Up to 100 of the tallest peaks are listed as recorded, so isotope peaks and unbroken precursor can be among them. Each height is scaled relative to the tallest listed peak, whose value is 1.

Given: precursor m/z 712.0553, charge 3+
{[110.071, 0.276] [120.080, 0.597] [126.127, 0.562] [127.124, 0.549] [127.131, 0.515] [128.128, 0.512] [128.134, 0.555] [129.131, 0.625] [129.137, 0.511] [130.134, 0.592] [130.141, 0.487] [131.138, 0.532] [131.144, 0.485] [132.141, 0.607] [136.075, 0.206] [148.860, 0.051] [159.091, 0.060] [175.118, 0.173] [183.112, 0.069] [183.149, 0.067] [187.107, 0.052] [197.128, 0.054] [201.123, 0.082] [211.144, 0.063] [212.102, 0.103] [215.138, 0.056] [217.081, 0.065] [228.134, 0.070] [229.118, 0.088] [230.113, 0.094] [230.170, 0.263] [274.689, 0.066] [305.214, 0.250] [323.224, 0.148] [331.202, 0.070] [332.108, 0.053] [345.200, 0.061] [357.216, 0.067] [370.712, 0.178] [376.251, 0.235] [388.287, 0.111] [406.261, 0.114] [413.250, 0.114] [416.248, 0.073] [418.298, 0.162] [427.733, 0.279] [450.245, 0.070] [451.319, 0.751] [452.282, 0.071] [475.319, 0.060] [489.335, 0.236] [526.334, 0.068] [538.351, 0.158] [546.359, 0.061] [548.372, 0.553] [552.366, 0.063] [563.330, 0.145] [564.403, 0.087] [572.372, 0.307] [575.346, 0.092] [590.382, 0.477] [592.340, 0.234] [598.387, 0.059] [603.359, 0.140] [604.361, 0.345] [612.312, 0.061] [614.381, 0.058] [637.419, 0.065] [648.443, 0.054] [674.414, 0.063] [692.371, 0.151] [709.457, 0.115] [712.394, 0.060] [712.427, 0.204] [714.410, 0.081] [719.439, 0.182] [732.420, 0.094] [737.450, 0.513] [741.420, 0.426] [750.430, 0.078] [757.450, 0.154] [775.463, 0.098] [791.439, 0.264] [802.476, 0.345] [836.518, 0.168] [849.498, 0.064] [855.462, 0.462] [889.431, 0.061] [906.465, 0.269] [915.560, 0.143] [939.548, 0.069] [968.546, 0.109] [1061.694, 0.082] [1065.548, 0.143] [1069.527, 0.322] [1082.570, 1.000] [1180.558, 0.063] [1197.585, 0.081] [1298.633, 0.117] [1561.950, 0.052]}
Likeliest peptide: (tmtpro)-AITFVTQYDVELFQR (0.99)
Mods: a TMTpro tag on the N-terminus
Molecular formula: C93[13C]7H153N21[15N]2O28
Mass error: +0.5 ppm
Explained intensity: 54%
Backbone bonds with an ion: 13 of 14
Protein match: Probable ATP-dependent RNA helicase DDX47 (Ddx47, Q9CWX9)
Protein's organism: Mus musculus
Neutral mass: 2133.144 Da
Residues whose order the peaks leave open: F13-Q14
Matched peaks: 120.08 imm F; 126.13 tag reporter; 127.12 tag reporter; 127.13 tag reporter; 128.13 tag reporter; 128.13 tag reporter; 129.13 tag reporter; 129.14 tag reporter; 130.13 tag reporter; 130.14 tag reporter; 131.14 tag reporter; 131.14 tag reporter; 132.14 tag reporter; 136.08 imm Y; 175.12 y1; 305.21 whole tag; 376.25 b1; 450.25 y3; 489.34 b2; 563.33 y4; 572.37 b3-H2O; 590.38 b3; 692.37 y5; 709.46 a4; 719.44 b4-H2O; 737.45 b4; 791.44 y6; 836.52 b5; 889.43 y7-NH3; 906.47 y7; 1069.53 y8; 1180.56 y9-NH3; 1197.59 y9; 1298.63 y10

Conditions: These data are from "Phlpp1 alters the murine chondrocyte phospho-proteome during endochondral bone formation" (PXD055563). Origin (species): Mus musculus. The sample: material: chondrocytes; extract: total protein (unenriched); fraction: 11. Digestion of the proteins employed trypsin. Data acquired on Orbitrap Fusion Lumos.